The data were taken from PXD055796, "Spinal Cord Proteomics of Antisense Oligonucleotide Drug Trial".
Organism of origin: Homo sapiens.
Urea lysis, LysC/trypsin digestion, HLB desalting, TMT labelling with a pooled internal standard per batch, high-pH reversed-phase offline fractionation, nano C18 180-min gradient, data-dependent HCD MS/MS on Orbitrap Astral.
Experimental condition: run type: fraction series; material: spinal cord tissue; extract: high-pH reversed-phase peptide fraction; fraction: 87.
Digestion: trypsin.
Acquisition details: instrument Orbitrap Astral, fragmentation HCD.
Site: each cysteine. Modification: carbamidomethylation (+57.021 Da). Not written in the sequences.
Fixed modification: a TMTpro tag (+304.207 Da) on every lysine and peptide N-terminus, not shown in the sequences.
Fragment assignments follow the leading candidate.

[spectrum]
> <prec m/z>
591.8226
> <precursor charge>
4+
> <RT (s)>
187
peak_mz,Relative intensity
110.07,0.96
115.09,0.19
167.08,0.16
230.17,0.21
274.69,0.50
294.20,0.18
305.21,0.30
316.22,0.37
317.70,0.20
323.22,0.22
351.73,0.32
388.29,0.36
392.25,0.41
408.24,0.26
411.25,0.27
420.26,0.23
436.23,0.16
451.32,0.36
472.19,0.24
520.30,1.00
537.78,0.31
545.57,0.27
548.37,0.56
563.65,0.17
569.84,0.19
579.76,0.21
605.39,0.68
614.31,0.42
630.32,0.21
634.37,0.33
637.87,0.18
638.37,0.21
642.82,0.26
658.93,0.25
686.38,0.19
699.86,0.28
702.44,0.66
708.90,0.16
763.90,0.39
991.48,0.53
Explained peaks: 110.07 [imm H], 274.69 [y(2)^2+], 305.21 [whole tag], 351.73 [y(4)^2+], 392.25 [b(1)], 420.26 [y(5)^2+], 451.32 [y(1)], 472.19 [int PCVD], 520.30 [b(2)], 548.37 [y(2)], 605.39 [y(3)], 614.31 [b(8)^2+], 637.87 [y(10)^2+], 638.37 [y(10)^2+ 13C], 642.82 [b(9)^2+], 702.44 [y(4)], 991.48 [b(6)]
Proposed peptide: SQPCVDVHGLGAHPGPK
Confidence: confident
Modifications: only the fixed ones
Molecular formula: C91[13C]14H168N26[15N]4O29S
Monoisotopic mass: 2363.2665 Da
Precursor mass error: -2.2 ppm
Bonds covered: 11 of 16
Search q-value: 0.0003
Taxon: Homo sapiens